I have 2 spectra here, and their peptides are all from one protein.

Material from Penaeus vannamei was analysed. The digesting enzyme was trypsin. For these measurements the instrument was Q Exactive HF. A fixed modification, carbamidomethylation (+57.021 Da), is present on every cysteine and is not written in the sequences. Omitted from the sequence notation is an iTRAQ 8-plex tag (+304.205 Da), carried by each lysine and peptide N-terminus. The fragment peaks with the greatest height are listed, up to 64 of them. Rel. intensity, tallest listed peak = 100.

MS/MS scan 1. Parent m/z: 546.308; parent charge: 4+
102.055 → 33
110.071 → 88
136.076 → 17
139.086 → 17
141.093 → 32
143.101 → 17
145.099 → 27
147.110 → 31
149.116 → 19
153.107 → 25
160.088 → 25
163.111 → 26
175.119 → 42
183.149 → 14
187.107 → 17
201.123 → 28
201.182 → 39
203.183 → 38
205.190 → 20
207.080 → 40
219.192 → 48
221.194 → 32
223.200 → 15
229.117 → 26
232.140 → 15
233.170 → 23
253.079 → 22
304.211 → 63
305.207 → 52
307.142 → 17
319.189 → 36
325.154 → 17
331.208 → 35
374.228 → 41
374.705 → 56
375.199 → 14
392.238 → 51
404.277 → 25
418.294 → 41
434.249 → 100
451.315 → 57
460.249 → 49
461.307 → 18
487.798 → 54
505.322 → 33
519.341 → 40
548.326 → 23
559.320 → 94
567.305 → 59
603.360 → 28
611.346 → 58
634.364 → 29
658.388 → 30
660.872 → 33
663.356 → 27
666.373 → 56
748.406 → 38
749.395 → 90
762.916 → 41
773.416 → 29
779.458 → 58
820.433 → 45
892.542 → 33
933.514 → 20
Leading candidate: SLEDLDKDVVEVGR
ID confidence: confident, 99%
Next best: none
Peak annotations:
175.119: y1
232.140: y2
331.208: y3
460.249: y4
559.320: y5
658.388: y6
773.416: y7
603.360: y8(2+)
660.872: y9(2+)
392.238: b1
505.322: b2
634.364: b3
749.395: b4
762.916: b8(2+)
663.356: int DKD
102.055: E immonium

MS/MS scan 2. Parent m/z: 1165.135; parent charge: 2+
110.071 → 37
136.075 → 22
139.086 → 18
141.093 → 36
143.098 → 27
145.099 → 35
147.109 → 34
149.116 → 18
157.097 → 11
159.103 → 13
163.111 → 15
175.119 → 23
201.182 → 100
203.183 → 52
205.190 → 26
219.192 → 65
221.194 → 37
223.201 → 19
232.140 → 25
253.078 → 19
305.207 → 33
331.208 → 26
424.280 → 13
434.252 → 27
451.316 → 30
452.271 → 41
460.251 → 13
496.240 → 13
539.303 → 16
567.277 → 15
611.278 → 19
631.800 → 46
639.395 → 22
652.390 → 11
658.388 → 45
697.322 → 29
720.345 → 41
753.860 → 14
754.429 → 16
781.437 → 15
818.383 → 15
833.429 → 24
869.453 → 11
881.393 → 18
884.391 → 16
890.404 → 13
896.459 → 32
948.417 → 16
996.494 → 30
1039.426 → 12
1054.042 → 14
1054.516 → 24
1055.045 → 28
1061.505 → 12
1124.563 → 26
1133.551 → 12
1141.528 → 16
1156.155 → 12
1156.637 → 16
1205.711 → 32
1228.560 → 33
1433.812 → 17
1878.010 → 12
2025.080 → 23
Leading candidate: FSLEDLDKDVVEVGR
ID confidence: confident, 99%
Next best: none
Peak annotations:
175.119: y1
232.140: y2
331.208: y3
460.251: y4
658.388: y6
1205.711: y8
1433.812: y10
1878.010: y14
539.303: b2
652.390: b3
781.437: b4
896.459: b5
1124.563: b7
424.280: a1
1156.155: precursor-H2O(2+)
1156.637: precursor-NH3(2+)

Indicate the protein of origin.
Uncharacterized protein (C7M84_002114, A0A3R7PWD6).

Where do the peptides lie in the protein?
FSLEDLDKDVVEVGR (514-528), SLEDLDKDVVEVGR (515-528).

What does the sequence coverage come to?
Coverage = 15/728 residues = 2%.